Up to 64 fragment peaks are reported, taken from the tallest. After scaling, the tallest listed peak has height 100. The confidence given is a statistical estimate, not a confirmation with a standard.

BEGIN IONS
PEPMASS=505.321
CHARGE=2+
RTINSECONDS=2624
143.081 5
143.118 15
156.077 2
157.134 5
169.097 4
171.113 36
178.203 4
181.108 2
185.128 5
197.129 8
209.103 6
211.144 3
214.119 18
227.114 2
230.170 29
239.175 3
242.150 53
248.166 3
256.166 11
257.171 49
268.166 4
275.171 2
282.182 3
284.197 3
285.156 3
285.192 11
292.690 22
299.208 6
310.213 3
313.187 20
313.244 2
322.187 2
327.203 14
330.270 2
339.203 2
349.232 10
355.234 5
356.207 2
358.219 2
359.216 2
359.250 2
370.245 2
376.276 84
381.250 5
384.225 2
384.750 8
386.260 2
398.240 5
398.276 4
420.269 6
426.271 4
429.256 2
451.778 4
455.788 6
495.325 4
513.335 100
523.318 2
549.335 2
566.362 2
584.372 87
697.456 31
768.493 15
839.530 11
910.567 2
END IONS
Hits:
#1 QIAAIHK[TMT6plex] (prob. 0.90)
Monoisotopic mass: 1008.6283 Da; Backbone bonds with an ion: 5 of 6; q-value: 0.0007; Protein's organism: Mus musculus; Residues the ladder does not order: Q1-I2
Interpreted peaks:
| m/z | ion |
|---|---|
| 143.081 | int. AA |
| 157.134 | int. IA-CO |
| 185.128 | int. IA |
| 230.170 | cleaved tag |
| 242.150 | b2 |
| 256.166 | int. IAA |
| 285.192 | a3 |
| 313.187 | b3 |
| 322.187 | int. AIH |
| 349.232 | y4++ |
| 359.250 | y1-NH3 |
| 376.276 | y1 |
| 384.225 | b4 |
| 384.750 | y5++ |
| 495.325 | y2-H2O |
| 513.335 | y2 |
| 697.456 | y4 |
| 768.493 | y5 |

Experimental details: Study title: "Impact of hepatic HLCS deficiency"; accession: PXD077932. The sample was prepared from Mus musculus. Experimental condition: run type: fraction series; material: liver; genotype: Hlcs floxed; time: 24 h fasted; tmt mix: eGFP-injected control and iCre-injected Hlcs liver knockout; fraction: 9. Protease: trypsin. How were the spectra acquired? On Orbitrap Fusion Lumos, using HCD.